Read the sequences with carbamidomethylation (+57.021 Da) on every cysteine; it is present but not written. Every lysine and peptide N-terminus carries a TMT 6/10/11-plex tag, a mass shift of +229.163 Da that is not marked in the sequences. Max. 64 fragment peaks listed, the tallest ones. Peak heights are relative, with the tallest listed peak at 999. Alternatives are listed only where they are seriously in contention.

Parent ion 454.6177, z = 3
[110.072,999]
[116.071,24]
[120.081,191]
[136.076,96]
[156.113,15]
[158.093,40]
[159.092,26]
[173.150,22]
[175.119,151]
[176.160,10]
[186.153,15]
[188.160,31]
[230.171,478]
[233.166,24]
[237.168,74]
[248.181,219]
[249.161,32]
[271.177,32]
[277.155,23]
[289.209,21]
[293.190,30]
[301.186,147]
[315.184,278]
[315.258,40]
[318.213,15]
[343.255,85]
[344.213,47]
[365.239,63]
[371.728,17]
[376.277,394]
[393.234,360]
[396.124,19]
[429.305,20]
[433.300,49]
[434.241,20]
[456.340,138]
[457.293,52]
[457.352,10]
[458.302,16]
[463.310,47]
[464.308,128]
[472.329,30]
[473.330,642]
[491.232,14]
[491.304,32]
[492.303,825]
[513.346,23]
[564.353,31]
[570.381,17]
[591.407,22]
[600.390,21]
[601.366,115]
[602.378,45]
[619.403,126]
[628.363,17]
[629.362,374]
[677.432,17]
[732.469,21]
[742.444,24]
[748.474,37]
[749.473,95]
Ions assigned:
* 376.28 = y1+
* 473.33 = y2+
* 237.17 = y2++
* 393.23 = b1+
* 492.30 = b2+
* 629.36 = b3+
* 315.18 = b3++
* 742.44 = b4+
* 371.73 = b4++
* 365.24 = a1+
* 464.31 = a2+
* 601.37 = a3+
* 110.07 = imm. H
* 120.08 = imm. F
* 136.08 = imm. Y
* 230.17 = tag ion
First choice: YVHLFPK
Confidence: confident
Modifications: only the fixed ones
Calculated mass: 1360.8273 Da
Bond coverage: 6 of 6
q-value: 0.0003
Residues the ladder does not order: none

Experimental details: The specimen is from Homo sapiens. Sample details: run type: fraction series; material: synovial tissue; mixed groups: rheumatoid arthritis pools and osteoarthritis pools; extract: high pH reversed-phase peptide fraction. Peptides were generated by digestion with trypsin. The mass spectrometer used was Q Exactive, with HCD as the fragmentation method.